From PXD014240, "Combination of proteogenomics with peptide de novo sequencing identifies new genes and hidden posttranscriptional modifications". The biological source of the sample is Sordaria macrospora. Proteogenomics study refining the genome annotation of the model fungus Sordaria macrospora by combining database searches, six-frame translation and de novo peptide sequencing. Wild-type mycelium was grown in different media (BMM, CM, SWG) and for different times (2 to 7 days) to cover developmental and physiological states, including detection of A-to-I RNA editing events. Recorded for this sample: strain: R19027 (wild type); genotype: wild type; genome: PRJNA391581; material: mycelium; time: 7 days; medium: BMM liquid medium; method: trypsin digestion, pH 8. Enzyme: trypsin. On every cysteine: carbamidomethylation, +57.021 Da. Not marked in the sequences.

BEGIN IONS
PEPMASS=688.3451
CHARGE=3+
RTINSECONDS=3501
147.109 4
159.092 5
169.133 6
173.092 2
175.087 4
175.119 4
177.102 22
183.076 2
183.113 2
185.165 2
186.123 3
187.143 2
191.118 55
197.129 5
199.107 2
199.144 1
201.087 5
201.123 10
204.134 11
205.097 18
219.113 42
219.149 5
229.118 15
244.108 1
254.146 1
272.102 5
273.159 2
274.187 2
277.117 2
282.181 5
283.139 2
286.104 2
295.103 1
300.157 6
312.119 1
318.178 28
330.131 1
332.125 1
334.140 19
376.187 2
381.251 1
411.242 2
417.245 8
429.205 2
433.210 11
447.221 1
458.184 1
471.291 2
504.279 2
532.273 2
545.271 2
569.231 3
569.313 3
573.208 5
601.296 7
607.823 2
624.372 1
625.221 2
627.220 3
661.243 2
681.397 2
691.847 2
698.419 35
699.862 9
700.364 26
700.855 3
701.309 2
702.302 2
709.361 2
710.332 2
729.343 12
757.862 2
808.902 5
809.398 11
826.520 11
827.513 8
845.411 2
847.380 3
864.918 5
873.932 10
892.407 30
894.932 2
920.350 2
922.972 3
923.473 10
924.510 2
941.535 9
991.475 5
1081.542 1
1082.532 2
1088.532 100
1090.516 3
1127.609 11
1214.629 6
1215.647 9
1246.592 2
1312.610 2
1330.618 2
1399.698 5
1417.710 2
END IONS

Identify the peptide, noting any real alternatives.
GFEVVLGDGTPVYCSAHVR, fairly high

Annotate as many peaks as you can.
175.12 -> y1, 177.10 -> a2, 205.10 -> b2, 274.19 -> y2, 334.14 -> b3, 376.19 -> int(FEV), 411.24 -> y3, 433.21 -> b4, 504.28 -> a5, 532.27 -> b5, 569.31 -> y5, 701.31 -> y13-NH3++, 729.34 -> y6, 757.86 -> y14-NH3++, 892.41 -> y7, 991.48 -> y8, 1088.53 -> y9, 1246.59 -> y11

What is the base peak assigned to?
Ion y9 is the peak at m/z 1088.532: the last 9 residues (PVYCSAHVR), charge 1+.

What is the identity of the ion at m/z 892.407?
The ion observed at m/z 892.407 is y7. It represents the last 7 residues (YCSAHVR), charge 1+.